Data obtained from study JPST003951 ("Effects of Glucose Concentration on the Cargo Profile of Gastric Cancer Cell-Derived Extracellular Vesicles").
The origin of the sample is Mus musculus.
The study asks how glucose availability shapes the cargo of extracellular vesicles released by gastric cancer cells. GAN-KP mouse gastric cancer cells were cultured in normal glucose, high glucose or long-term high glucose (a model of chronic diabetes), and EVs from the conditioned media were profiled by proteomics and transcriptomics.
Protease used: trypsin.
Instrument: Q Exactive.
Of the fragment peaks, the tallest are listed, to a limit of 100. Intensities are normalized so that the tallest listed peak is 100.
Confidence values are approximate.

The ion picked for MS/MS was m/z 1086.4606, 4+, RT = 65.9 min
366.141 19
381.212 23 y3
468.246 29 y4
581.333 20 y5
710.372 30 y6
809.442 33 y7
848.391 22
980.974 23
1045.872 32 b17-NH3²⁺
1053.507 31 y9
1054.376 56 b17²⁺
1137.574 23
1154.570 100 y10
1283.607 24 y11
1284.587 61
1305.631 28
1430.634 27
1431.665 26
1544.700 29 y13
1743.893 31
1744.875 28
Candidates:
- TC(cam)NC(cam)ETEDYGEKFDENDVITC(cam)FANFETDEVELSYAK | fairly confident
Chemical formula: C184H268N44O72S3 | Calculated mass: 4341.7824 Da | Bonds covered: 10 of 35 | Residues the ladder does not order: T1-D17, V18-A23, N24-F25, D28-E29, Y34-K36